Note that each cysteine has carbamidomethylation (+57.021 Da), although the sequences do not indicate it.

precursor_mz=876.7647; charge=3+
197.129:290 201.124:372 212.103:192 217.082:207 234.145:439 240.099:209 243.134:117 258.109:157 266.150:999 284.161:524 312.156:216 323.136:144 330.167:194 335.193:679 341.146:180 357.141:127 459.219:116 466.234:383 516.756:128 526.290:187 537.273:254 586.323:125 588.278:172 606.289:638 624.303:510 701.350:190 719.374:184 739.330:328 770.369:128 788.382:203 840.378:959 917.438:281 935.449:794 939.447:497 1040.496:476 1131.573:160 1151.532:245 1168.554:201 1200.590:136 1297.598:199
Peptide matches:
  DTLKQDSFPVSLEQTVTDSAMTSK (99%)
Calculated mass: 2627.2636 Da; Mass error: +3.3 ppm; Matched intensity: 92%; Backbone bonds with an ion: 19 of 23; Neutral mass: 2627.272 Da; Residues whose order the peaks leave open: D1-T2, K4-Q5, S11-L12, S23-K24
Peak labels: 197.129 internal-PV | 201.124 internal-SL | 217.082 b2 | 234.145 y2 | 240.099 internal-EQ-18 | 243.134 internal-LE | 258.109 internal-EQ | 266.150 internal-PVS-18 | 284.161 internal-PVS | 312.156 b3-18 | 330.167 b3 | 335.193 y3 | 459.219 b8-18^2+ | 466.234 y4 | 516.756 b9^2+ | 526.290 internal-PVSLE | 537.273 y5 | 586.323 b5 | 606.289 y6-18 | 624.303 y6 | 701.350 b6 | 739.330 y7 | 770.369 b7-18 | 788.382 b7 | 840.378 y8 | 917.438 b8-18 | 935.449 b8 | 939.447 y9 | 1040.496 y10 | 1131.573 b10 | 1151.532 y11-17 | 1168.554 y11 | 1200.590 b11-18 | 1297.598 y12

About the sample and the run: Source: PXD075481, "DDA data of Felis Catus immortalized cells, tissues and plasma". The material is from Felis catus. Sample conditions: material: brain tissue; health: healthy. The digestion used trypsin. Recorded with HCD fragmentation (instrument: Q Exactive HF).